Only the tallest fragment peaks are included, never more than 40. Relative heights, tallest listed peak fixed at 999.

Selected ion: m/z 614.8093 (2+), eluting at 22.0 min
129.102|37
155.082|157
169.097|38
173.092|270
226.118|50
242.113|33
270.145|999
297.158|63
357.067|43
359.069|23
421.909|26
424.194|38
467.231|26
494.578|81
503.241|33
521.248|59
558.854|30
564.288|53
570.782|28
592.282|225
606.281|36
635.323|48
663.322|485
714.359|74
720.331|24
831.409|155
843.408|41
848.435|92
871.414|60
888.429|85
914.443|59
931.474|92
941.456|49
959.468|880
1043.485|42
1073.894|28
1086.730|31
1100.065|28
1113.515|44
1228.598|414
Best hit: APAGSHAAPAQPGP
Confidence: confident, 98%
Formula: C53H81N17O17
Error: +3.6 ppm
Share of listed intensity explained: 73%
Backbone bonds with an ion: 8 of 13
Protein: Clathrin light chain B (CLTB, P09497)
Protein positions: 46-59
Organism: Homo sapiens
Fragment assignments: 173.092 y2; 270.145 y3; 169.097 b2; 297.158 b4; 521.248 b6; 592.282 b7; 663.322 b8; 831.409 b10; 959.468 b11; 155.082 y2-H2O; 914.443 y10-H2O; 1043.485 y12-NH3; 941.456 b11-H2O; 564.288 a7; 635.323 a8; 931.474 a11; 226.118 int(QP)

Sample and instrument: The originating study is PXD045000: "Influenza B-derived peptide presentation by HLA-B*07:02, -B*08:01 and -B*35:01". The sample is from Homo sapiens. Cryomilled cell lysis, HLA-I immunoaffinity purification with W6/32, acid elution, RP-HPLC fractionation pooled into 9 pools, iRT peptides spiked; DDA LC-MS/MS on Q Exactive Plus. Conditions of this sample: strain: C1R.B*35:01; material: B-lymphoblastoid cells; genotype: transfected with HLA-B*35:01; treatment: uninfected; extract: HLA class I peptides immunopurified with W6/32 antibody; fraction: pool 5. These are peptides measured without any protease digest.